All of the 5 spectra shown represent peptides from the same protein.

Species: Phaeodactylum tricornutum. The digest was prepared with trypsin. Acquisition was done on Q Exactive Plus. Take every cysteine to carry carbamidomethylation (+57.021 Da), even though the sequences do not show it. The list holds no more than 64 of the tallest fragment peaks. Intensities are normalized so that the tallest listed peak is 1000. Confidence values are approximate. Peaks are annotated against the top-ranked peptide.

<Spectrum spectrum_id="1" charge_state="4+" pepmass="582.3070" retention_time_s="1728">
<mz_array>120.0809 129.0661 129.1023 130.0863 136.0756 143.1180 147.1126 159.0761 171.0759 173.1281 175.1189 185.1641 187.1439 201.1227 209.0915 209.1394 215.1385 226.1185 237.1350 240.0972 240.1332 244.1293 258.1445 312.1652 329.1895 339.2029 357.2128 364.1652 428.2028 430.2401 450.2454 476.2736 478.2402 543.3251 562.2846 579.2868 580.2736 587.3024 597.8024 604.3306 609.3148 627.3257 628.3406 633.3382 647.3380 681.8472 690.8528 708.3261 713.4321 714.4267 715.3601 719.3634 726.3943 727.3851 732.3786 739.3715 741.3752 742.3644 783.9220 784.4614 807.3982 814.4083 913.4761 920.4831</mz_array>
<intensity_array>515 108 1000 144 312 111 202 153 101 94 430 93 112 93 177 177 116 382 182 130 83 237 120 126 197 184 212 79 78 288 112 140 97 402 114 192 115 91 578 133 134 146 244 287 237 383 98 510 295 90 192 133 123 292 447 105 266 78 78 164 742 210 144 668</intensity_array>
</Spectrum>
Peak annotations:
y1 +K	147.11
y4 +SLE	476.27
y5 +Q	604.33
b8^2	478.24
b10^2 +PA	562.28
b11^2 +A	597.80
b12^2 +V	647.34
b13^2 +S	690.85
b14^2 +T	741.38
y1-18	129.10
y1-17	130.09
y2-18	258.14
y5-17	587.30
y6-17	715.36
b13-18^2	681.85
int. PAA	240.13
int. PAAV	339.20
Candidates, best first:
  RQAEQEGRPAAVSTLQQSLEK (very strong)

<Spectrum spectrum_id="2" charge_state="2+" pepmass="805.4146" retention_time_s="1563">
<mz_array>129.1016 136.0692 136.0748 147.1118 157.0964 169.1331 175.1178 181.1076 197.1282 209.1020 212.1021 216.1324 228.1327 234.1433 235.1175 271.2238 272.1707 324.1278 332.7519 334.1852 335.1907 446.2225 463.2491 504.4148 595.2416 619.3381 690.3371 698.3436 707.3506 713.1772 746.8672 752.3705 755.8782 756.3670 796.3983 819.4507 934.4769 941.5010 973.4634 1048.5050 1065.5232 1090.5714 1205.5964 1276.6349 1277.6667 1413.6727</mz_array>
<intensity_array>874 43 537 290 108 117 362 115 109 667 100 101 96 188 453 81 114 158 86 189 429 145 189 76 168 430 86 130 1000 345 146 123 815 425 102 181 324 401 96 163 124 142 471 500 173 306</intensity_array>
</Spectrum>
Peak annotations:
y1 +K	147.11
y2 +S	234.14
y3 +T	335.19
y4 +Q	463.25
y6 +GV	619.34
y8 +SI	819.45
y9 +D	934.48
y11 +GV	1090.57
y12 +D	1205.60
y13 +A	1276.63
y14 +H	1413.67
y14^2	707.35
y15^2 +P	755.88
b2 +VP	197.13
b3 +H	334.19
b11	1048.51
y1-18	129.10
y2-18	216.13
y4-17	446.22
y14-18^2	698.34
y15-18^2	746.87
b10-18	973.46
a2	169.13
prec-18^2	796.40
int. GV	157.10
int. HA-28	181.11
int. HA	209.10
int. VQ	228.13
int. PH	235.12
int. HAD	324.13
Candidates, best first:
  VPHADGVDSIGVQTSK (very strong)

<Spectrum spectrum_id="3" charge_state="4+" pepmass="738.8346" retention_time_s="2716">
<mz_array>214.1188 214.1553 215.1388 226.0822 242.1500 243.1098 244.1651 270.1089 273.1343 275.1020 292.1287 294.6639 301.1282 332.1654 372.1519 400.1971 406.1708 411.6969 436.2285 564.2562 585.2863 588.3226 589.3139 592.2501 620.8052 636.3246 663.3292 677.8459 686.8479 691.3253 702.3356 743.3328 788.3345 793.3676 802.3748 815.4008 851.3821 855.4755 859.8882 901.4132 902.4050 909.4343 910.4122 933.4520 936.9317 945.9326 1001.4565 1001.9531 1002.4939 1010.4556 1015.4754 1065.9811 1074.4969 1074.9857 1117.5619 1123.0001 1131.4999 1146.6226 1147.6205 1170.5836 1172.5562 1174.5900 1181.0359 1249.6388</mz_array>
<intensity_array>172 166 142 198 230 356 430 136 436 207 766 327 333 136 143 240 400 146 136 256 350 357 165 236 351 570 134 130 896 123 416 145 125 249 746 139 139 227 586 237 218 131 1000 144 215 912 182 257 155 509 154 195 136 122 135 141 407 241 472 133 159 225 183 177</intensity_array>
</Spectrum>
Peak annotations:
y4	588.32
y4^2	294.66
y9^2	585.29
y10^2 +A	620.81
y11^2 +Y	702.34
y13^2 +EA	802.37
y14^2 +D	859.89
y15^2 +T	910.41
y16^2 +A	945.93
y17^2 +E	1010.46
y19^2 +NQ	1131.50
y20^2 +V	1181.04
b2 +YQ	292.13
b3 +N	406.17
b4 +W	592.25
b5 +V	691.33
y7-18	901.41
y8-17	1015.48
y13-18^2	793.37
y14-17^2	851.38
y16-18^2	936.93
b2-17	275.10
b6-17	788.33
a4	564.26
int. VN	214.12
int. IT	215.14
int. QN	243.11
int. NW-28	273.13
int. NW	301.13
int. NQE	372.15
int. NWV	400.20
Candidates, best first:
  YQNWVNQEATDEAYAHITDDERQR (very strong)

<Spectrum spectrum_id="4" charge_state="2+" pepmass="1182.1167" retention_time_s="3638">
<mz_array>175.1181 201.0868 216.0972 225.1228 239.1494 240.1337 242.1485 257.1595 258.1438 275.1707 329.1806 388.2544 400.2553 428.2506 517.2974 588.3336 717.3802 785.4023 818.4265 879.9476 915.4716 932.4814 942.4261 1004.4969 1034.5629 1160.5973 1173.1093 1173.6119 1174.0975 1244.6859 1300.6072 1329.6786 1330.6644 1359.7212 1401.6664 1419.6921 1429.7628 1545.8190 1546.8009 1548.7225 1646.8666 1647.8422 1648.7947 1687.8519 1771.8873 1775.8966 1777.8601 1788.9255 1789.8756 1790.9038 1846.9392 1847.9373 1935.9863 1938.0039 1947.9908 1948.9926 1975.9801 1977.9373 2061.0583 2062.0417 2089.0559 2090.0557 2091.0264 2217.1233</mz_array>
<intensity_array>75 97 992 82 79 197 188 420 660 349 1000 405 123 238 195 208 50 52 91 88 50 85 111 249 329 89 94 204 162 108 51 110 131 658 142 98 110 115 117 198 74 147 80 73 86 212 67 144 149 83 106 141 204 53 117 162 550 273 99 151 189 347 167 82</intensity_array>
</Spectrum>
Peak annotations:
y2 +QK	275.17
y3 +I	388.25
y4 +E	517.30
y5 +A	588.33
y6 +E	717.38
y7 +T	818.43
y8 +W	1004.50
y11 +PLD	1329.68
y14 +TTR	1687.85
y15 +T	1788.93
y16 +F	1935.99
b2 +TN	216.10
b3 +L	329.18
b4 +V	428.25
b9	1034.56
b11 +PL	1244.69
b12 +D	1359.72
b13 +W	1545.82
b14 +T	1646.87
b15 +E	1775.90
b16 +A	1846.94
b17 +E	1975.98
b18 +I	2089.06
b19 +Q	2217.12
y2-18	257.16
y2-17	258.14
y13-17^2	785.40
y15-17	1771.89
b15-17^2	879.95
b16-17^2	915.47
a4	400.26
a17	1947.99
a18	2061.06
prec-18^2	1173.11
prec-17^2	1173.61
int. EA	201.09
int. IQ	242.15
b16 iso1	1847.94
a17 iso1	1948.99
b18 iso1	2090.06
Candidates, best first:
  TNLVFTTTRPLDWTEAEIQK (very strong)

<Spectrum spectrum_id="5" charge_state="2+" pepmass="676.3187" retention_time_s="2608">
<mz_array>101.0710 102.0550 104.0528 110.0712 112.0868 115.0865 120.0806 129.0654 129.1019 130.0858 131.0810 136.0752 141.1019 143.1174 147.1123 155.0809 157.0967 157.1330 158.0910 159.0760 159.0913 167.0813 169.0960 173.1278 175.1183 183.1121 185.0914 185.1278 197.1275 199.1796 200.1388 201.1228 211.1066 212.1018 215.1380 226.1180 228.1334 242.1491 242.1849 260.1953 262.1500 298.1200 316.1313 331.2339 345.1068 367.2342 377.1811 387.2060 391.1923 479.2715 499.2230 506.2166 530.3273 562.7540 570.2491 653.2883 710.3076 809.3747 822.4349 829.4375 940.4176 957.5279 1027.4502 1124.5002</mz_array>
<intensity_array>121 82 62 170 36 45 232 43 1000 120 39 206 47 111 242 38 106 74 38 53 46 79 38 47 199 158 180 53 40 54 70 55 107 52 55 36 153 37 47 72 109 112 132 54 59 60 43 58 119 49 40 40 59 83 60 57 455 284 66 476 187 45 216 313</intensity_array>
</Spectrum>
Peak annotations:
y1 +R	175.12
y2 +S	262.15
y3 +E	391.19
y4 +D	506.22
y5 +F	653.29
y6 +G	710.31
y7 +V	809.37
y8 +M	940.42
y9 +S	1027.45
y10 +P	1124.50
y10^2	562.75
b2 +LN	228.13
y1-17	158.09
b2-17	211.11
a2	200.14
int. PSM-18	298.12
int. PSM	316.13
Imm-E	102.06
Imm-M	104.05
Imm-R-17	112.09
Imm-F	120.08
Candidates, best first:
  LNPSMVGFDESR (very strong)

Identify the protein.
Heat shock protein Hsp70 (HSP70F, B7GE61).

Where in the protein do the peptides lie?
LNPSMVGFDESR (35-46), VPHADGVDSIGVQTSK (94-109), TNLVFTTTRPLDWTEAEIQK (583-602), RQAEQEGRPAAVSTLQQSLEK (696-716), YQNWVNQEATDEAYAHITDDERQR (717-740).

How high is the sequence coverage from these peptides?
11%, that is 93 of 841 residues.